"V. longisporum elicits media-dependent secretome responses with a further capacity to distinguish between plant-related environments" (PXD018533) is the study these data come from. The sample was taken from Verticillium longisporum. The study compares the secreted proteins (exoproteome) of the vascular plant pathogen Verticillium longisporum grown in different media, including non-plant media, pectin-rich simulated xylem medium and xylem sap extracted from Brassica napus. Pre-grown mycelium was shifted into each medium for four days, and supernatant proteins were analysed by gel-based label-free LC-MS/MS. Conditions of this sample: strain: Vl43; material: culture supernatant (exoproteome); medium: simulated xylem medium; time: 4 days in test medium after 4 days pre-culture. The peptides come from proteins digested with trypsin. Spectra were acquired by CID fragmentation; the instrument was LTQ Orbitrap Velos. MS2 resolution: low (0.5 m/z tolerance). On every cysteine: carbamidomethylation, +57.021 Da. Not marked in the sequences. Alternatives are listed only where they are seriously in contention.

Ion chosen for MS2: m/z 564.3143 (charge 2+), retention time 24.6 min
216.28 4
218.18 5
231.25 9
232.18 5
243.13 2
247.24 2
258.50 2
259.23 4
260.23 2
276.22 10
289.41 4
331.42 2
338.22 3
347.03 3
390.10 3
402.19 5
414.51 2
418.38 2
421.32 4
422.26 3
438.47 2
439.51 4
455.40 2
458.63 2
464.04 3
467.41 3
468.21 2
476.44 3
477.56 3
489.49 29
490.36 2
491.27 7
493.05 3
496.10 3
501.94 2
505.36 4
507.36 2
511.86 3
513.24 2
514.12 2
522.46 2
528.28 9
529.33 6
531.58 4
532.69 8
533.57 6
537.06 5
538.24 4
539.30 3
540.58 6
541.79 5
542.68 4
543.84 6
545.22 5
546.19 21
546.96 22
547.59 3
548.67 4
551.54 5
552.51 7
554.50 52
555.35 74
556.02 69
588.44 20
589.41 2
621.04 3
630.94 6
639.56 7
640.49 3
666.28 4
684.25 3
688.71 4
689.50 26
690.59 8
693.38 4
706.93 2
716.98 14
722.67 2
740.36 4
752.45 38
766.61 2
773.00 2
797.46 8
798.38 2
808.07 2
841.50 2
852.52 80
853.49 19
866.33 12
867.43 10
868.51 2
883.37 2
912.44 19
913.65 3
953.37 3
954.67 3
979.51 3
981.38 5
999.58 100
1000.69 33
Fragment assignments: 259.23 [b2-NH3], 276.22 [b2], 421.32 [b3-H2O], 489.49 [y4], 490.36 [y4+i], 555.35 [precursor-H2O(2+)], 588.44 [y5], 589.41 [y5+i], 689.50 [y6], 690.59 [y6+i], 852.52 [y7], 853.49 [y7+i], 999.58 [y8], 1000.69 [y8+i]
Leading candidate: KFYTVSNIR - almost certain
Modifications: none
Calculated mass: 1126.6135 Da
Precursor error: +0.5 ppm
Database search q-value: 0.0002
Measured neutral mass: 1126.614 Da
Order not fixed by the main ion series: S6-R9